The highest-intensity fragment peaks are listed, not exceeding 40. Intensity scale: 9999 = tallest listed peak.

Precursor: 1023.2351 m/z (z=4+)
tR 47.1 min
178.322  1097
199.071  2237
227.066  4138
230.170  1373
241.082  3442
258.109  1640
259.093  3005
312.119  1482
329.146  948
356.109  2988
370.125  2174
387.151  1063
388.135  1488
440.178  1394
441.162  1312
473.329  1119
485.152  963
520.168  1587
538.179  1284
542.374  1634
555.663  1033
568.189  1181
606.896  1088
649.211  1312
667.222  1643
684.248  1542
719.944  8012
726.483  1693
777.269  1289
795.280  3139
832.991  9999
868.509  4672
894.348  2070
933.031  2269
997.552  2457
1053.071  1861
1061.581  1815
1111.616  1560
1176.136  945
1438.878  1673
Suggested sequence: (+229.16)-ET(+79.97)EQVEEEAQEEEVQEEAPEPEEK(+229.16)PRPK(+229.16) (good, 90%)
Modified residues: a TMT 6/10/11-plex tag on the N-terminus, phosphorylation on T2, a TMT 6/10/11-plex tag on K24 and a TMT 6/10/11-plex tag on K28 | Calculated monoisotopic mass: 4088.9560 Da | Precursor error: -10.9 ppm | Share of listed intensity explained: 62% | Bond coverage: 10 of 27 | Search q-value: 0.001 | Measured neutral mass: 4088.911 Da | Cleavage: one end was not made by the enzyme | Stretches of unproven order: E1-V14, P19-E20, P21-E22, P25-R26, P27-K28
Ions assigned: y10++ (832.991); y8++ (719.944); y11++ (868.509); int. EE-H2O (241.082); int. EE (259.093); y13++ (997.552); y12++ (933.031); int. EEE-H2O (370.125); y14-NH3++ (1053.071); y14++ (1061.581); y4 (726.483); y8 (1438.878); int. EQ (258.109); y5++ (542.374); int. EEE (388.135); cleaved tag (230.170); y2 (473.329); y6++ (606.896); int. QEE (387.151); y10+++ (555.663); int. EAQ (329.146)

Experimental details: The sample analysed here came from Mus musculus. Sample conditions: strain: C57BL/6J; material: quadriceps muscle; extract: TiO2 phosphopeptide enrichment (acetyl-lysine flow-through); sex: male; mixed groups: young, aged, aged + Corylin, pooled reference. Protease: trypsin. Mass spectrometer: Orbitrap Fusion Lumos.